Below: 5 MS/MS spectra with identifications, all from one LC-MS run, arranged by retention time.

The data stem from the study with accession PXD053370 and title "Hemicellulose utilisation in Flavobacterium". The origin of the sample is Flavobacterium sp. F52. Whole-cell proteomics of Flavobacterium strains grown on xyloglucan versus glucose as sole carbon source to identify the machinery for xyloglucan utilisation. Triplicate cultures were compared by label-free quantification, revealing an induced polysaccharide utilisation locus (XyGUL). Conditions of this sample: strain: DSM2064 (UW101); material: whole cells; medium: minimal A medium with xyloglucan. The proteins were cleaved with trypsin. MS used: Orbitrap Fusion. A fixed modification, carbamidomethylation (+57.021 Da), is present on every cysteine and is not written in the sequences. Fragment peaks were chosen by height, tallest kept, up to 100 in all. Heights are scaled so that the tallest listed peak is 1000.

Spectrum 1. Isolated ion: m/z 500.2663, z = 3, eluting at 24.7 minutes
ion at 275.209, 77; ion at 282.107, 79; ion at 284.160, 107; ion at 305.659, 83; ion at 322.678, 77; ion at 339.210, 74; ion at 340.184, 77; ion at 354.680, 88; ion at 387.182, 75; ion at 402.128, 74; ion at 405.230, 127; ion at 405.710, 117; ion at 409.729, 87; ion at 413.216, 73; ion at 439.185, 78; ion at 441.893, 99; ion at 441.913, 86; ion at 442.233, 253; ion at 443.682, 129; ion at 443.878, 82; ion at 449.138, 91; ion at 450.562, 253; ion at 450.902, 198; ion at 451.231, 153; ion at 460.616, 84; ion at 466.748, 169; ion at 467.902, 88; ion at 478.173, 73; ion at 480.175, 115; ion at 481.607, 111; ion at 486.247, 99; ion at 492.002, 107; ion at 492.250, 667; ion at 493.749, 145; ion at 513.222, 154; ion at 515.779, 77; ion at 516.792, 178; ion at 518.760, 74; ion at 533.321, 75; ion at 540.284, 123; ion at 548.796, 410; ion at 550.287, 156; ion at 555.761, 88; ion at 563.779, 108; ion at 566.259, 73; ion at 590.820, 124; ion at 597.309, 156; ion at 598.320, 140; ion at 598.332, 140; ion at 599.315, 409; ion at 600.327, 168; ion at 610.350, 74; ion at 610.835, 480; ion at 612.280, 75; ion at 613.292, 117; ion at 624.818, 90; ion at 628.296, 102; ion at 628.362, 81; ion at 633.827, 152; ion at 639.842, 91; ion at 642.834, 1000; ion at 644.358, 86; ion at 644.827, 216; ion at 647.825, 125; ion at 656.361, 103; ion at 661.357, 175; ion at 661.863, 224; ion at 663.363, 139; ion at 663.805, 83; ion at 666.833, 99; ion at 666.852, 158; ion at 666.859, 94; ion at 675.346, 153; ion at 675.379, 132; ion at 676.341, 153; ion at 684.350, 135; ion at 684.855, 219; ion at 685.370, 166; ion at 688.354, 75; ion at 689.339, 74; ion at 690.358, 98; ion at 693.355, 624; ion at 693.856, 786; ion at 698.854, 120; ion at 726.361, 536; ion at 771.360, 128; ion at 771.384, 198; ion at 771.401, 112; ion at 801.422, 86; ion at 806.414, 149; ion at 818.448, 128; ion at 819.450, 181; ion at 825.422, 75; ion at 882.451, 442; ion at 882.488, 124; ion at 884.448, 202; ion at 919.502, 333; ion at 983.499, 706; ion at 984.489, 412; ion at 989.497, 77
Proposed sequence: LTSTITGVEM(ox)FRK (confidence 99%)
Order not fixed by the main ion series: M10-K13
Ions assigned:
b3-H2O: 284.16
y5-H2O++: 354.68
y6++: 413.22
y8++: 492.25
y9-CH4SO++: 516.79
y4-CH4SO: 533.32
y9-NH3++: 540.28
y9++: 548.80
y4: 597.31
y10++: 599.32
y11-CH4SO++: 610.84
y11-H2O++: 633.83
y11++: 642.83
b7-H2O: 656.36
y12-CH4SO++: 661.36
y12-CH4SO++ iso1: 661.86
y12-H2O++: 684.35
y12-NH3++: 684.86
y12++: 693.36
y12++ iso1: 693.86
y5: 726.36
y7-CH4SO: 818.45
y6: 825.42
y7: 882.45
y8-CH4SO: 919.50
y8: 983.50

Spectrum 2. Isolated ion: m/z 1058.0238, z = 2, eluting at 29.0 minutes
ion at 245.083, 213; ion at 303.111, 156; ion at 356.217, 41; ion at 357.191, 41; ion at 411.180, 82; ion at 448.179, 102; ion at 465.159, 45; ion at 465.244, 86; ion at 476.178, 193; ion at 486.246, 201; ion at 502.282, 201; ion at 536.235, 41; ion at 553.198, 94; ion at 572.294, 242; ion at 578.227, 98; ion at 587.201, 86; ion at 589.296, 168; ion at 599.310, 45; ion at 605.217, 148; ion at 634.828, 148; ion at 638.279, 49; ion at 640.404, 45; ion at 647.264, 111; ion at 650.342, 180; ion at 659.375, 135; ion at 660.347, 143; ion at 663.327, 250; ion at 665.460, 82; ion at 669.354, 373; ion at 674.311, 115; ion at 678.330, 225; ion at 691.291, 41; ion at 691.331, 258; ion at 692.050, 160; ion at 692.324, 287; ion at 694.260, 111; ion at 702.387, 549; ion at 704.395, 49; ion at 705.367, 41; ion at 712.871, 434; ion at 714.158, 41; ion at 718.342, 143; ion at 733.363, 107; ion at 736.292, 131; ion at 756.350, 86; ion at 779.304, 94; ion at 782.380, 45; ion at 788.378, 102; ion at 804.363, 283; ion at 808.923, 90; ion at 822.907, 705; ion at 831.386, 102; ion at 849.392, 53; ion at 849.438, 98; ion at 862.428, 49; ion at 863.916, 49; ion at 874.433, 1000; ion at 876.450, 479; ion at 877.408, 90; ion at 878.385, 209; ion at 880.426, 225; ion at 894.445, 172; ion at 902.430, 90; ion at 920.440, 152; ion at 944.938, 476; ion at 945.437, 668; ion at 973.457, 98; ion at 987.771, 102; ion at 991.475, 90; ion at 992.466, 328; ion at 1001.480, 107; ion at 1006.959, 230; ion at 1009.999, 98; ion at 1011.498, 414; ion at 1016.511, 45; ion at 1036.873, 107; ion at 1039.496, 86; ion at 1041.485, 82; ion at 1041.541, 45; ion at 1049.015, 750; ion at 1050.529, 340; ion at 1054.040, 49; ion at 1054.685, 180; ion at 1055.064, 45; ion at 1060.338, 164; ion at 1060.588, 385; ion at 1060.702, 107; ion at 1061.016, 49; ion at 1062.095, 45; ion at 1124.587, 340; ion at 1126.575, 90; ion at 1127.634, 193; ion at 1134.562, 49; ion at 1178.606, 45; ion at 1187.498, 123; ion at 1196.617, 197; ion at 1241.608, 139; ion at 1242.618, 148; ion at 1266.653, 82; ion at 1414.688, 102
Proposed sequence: LIEDGYSAAALHGDLSQAQR (confidence 99%)
Order not fixed by the main ion series: G5-Y6, G13-D14, Q17-R20
Ions assigned:
b3: 356.22
y3-NH3: 357.19
internal EDGY: 465.16
y4: 502.28
y5: 589.30
y13-H2O++: 660.35
y13++: 669.35
b6: 691.33
y6: 702.39
y14++: 712.87
y16++: 822.91
b8-H2O: 831.39
b8: 849.39
b17-H2O++: 862.43
y8: 874.43
y17++: 880.43
b9-H2O: 902.43
b9: 920.44
y18++: 944.94
y18++ iso1: 945.44
b10-H2O: 973.46
b10: 991.48
y19-H2O++: 992.47
y19++: 1001.48
y9: 1011.50
precursor-H2O++: 1049.02
y10: 1124.59
y11-NH3: 1178.61
b12: 1241.61
b12 iso1: 1242.62
y12: 1266.65

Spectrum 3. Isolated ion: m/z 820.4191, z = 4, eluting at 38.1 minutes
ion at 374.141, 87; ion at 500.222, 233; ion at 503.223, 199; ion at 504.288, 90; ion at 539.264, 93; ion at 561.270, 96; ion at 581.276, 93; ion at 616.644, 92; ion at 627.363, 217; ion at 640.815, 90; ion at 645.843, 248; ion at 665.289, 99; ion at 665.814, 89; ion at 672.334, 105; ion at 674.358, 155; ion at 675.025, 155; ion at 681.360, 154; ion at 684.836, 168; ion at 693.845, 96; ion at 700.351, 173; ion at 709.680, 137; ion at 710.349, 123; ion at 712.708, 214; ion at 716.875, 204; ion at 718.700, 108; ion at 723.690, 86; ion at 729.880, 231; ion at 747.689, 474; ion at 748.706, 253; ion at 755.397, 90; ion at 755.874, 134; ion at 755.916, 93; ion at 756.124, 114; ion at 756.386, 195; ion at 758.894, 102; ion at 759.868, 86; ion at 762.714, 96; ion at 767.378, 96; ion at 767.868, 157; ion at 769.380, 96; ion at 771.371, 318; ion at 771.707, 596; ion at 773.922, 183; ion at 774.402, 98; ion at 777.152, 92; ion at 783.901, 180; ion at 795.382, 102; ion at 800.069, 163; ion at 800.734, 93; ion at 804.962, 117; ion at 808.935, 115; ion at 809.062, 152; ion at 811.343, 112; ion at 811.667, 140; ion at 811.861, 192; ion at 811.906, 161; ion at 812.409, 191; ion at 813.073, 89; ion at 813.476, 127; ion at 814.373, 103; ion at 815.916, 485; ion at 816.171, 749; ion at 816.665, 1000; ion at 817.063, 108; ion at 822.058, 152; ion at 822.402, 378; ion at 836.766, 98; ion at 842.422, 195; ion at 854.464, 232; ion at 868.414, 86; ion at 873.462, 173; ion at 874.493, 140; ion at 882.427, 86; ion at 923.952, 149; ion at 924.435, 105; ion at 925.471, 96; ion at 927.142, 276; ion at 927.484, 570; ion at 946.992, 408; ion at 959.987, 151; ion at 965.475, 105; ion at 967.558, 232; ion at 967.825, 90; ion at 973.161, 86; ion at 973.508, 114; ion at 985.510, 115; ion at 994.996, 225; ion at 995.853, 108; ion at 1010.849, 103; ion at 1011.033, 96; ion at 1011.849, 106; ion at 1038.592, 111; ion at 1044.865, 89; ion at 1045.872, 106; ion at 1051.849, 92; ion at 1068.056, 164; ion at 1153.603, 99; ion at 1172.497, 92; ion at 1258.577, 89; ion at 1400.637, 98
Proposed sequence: FTNHPFVTAENKFEALAAHDAIVETHGALK (confidence 99%)
Protein: Fumarate hydratase class II (fumC, A0ABY0LU02); Order not fixed by the main ion series: F1-T2, P5-E10, A15-L16, E24-L29
Ions assigned:
b4: 500.22
y12++: 645.84
y19+++: 674.36
y13++: 681.36
b12-H2O++: 684.84
b12++: 693.85
y14++: 716.88
y27++++: 729.88
b20+++: 747.69
y7: 755.40
b13++: 767.38
b21+++: 771.37
b21+++ iso1: 771.71
y16++: 808.94
b22+++: 809.06
precursor-H2O++++: 815.92
precursor-NH3++++: 816.17
y8: 854.46
y17++: 873.46
b16++: 923.95
y26+++: 927.14
y26+++ iso1: 927.48
y18++: 946.99
y9: 967.56
b18++: 995.00
y28+++: 1010.85
y19++: 1011.03
y10: 1038.59
b29+++: 1044.87
y20++: 1068.06
y11: 1153.60
b11: 1258.58

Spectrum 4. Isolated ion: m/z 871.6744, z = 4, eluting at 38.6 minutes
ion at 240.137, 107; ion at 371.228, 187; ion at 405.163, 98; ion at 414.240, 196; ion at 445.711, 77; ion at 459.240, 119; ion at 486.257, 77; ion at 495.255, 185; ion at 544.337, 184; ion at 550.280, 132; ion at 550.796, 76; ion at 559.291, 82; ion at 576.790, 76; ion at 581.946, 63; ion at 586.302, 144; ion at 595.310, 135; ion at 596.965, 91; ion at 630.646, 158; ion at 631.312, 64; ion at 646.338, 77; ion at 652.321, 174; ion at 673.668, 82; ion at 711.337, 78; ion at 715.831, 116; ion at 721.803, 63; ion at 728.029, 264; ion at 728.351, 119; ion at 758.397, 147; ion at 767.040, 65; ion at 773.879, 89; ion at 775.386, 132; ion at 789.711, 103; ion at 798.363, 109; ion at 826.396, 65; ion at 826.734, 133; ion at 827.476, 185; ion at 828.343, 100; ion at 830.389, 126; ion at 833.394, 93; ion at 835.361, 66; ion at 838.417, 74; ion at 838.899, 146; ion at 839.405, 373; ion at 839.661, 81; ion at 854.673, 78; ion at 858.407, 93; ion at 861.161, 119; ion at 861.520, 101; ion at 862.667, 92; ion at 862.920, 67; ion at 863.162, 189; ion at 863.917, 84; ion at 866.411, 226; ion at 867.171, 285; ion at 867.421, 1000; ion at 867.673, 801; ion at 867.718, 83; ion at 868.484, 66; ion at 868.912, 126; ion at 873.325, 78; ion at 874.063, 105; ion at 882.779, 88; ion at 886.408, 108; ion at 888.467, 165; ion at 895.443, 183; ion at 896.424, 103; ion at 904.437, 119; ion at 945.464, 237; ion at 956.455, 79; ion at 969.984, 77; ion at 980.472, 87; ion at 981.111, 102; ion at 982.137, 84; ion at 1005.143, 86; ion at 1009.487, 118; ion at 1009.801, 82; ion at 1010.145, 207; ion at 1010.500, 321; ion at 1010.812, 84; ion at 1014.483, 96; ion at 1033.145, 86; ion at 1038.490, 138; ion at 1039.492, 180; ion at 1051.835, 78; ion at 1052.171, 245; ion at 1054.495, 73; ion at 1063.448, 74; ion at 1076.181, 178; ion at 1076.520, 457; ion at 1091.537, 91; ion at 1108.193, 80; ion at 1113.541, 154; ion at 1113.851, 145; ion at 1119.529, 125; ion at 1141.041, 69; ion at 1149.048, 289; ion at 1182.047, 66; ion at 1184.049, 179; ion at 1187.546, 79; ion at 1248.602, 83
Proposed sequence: EKLSSTELTQADYQTIEHQMEGHPWVIANK (confidence 99%)
Order not fixed by the main ion series: E1-K2, A11-D12, H18-H23, P24-W25, V26-K30
Ions assigned:
b2-H2O: 240.14
b3: 371.23
internal SSTE: 405.16
y7++: 414.24
b9-H2O++: 486.26
b9++: 495.26
y5: 544.34
b10-H2O++: 550.28
b10++: 559.29
b11-NH3++: 586.30
y15+++: 596.97
y16+++: 630.65
b6: 646.34
b12++: 652.32
y13++: 773.88
b7: 775.39
y20+++: 789.71
y7: 827.48
y14++: 838.42
b15-H2O++: 839.41
precursor-H2O++++: 867.17
precursor-NH3++++: 867.42
precursor-NH3++++ iso1: 867.67
b23+++: 886.41
b8: 888.47
b16-NH3++: 896.42
y16++: 945.46
y25+++: 980.47
y17++: 1009.49
y27+++: 1038.49
y28+++: 1076.18
y28+++ iso1: 1076.52
y20++: 1184.05

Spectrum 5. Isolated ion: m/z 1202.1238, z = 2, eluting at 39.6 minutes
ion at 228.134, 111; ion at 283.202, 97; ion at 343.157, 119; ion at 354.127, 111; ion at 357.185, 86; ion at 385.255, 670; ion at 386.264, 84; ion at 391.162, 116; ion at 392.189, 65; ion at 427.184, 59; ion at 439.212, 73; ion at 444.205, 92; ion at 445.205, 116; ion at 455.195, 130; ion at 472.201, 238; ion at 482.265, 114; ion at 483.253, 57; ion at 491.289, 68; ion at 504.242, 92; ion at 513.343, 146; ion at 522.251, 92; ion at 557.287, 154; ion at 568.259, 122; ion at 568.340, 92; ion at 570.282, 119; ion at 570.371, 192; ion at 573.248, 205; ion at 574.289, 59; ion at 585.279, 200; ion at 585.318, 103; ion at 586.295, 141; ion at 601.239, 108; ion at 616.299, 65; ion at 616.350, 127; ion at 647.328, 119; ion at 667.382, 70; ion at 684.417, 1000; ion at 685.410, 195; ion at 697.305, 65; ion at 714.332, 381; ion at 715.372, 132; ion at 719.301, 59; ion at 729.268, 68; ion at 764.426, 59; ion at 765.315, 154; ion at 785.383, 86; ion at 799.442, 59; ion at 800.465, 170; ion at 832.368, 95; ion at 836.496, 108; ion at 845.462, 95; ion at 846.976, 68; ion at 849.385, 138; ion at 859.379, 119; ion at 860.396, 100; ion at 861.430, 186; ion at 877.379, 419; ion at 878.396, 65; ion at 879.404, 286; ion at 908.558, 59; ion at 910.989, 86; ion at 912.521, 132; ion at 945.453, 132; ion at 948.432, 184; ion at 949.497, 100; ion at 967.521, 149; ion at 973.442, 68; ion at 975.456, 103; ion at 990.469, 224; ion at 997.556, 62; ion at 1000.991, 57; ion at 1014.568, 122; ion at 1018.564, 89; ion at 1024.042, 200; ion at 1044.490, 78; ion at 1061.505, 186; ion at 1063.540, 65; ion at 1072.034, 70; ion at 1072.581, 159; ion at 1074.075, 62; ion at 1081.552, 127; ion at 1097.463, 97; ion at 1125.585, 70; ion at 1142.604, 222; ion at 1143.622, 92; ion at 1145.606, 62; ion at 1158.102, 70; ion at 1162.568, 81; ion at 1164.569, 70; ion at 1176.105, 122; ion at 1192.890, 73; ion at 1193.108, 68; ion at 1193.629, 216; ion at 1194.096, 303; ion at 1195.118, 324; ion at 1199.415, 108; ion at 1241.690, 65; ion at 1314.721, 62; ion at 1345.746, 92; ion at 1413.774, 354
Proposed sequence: IEDNLEYIATVETIDNGKPIR (confidence 99%)
Order not fixed by the main ion series: I1-N4, E12-T13, P19-R21
Ions assigned:
internal NL: 228.13
internal DNL: 343.16
y3: 385.26
a4: 444.21
b4: 472.20
y4: 513.34
a5: 557.29
b5-NH3: 568.26
y5: 570.37
b5: 585.28
y6-NH3: 667.38
y6: 684.42
b6-NH3: 697.31
b6: 714.33
y7: 799.44
y15++: 845.46
b7-H2O: 859.38
b7: 877.38
y8: 912.52
b8-NH3: 973.44
b8: 990.47
b18-H2O++: 1000.99
b9-NH3: 1044.49
b9: 1061.51
y19-H2O++: 1072.03
y10-NH3: 1125.59
y10: 1142.60
b10: 1162.57
precursor-H2O++: 1193.11
precursor-NH3++: 1193.63
y11: 1241.69
y13: 1413.77